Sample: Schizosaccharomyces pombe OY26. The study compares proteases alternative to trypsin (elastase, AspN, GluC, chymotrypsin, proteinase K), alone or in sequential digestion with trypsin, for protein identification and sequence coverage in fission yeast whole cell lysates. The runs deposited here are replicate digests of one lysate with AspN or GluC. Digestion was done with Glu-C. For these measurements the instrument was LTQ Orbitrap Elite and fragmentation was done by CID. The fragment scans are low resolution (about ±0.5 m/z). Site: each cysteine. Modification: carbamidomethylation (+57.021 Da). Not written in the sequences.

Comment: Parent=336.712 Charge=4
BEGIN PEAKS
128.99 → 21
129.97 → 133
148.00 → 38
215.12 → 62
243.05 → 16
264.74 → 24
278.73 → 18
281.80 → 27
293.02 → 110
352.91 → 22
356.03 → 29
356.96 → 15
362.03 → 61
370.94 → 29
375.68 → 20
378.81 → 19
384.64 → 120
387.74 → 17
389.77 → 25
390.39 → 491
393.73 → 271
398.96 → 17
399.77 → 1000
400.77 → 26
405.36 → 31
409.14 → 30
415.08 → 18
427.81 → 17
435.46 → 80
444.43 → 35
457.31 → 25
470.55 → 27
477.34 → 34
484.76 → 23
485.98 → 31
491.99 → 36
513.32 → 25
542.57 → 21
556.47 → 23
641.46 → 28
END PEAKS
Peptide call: TKAGVVKGKTLLE (very high, 99%)
Formula: C60H110N16O18 | Theoretical neutral mass: 1342.8184 Da | Explained intensity: 52% | Bond coverage: 4 of 12 | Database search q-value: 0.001
Fragment assignments:
148.00: y1
444.43: y8^2
556.47: b6
542.57: b11^2
399.77: b12^3
129.97: y1-H2O
393.73: b12-H2O^3
435.46: b9^2 or y8-H2O^2